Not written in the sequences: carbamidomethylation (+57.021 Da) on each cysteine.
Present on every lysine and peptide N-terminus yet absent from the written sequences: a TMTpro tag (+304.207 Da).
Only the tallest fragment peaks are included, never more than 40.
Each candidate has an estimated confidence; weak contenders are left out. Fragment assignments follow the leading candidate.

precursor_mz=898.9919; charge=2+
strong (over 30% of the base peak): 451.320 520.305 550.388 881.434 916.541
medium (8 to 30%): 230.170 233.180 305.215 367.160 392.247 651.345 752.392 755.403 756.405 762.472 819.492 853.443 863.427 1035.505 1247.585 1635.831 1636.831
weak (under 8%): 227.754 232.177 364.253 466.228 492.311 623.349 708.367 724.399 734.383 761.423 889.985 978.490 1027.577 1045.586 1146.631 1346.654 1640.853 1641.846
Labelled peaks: y1+ at 451.320, y2+ at 550.388, y4+ at 762.472, y5+ at 819.492, y6+ at 916.541, y7+ at 1045.586, y8+ at 1146.631, b1+ at 392.247, b2+ at 520.305, b3+ at 651.345, b4+ at 752.392, b5+ at 881.434, b6+ at 978.490, b7+ at 1035.505, b9+ at 1247.585, b10+ at 1346.654, y7-H2O+ at 1027.577, b4-H2O+ at 734.383, b5-H2O+ at 863.427, a1+ at 364.253, a2+ at 492.311, a3+ at 623.349, a4+ at 724.399, a5+ at 853.443, prec-H2O++ at 889.985, int. PGPD at 367.160, int. PGPDV at 466.228, whole tag at 305.215
Putative IDs:
- SQMTEPGPDVK 99%
Formula: C65[13C]14H131N15[15N]4O25S
Calculated mass: 1795.9635 Da
Error: +3.2 ppm
Backbone bonds with an ion: 9 of 10
Species: Homo sapiens
Neutral mass: 1795.969 Da
Order not shown by the fragments: P8-D9

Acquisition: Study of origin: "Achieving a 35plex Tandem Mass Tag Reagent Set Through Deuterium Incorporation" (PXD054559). Species: Homo sapiens. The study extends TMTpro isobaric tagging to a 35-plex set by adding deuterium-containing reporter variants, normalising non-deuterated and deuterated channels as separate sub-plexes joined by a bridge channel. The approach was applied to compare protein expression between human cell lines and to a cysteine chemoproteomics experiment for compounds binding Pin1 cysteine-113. The sample: material: cells. Proteins were proteolysed with trypsin. Fragmentation used: HCD.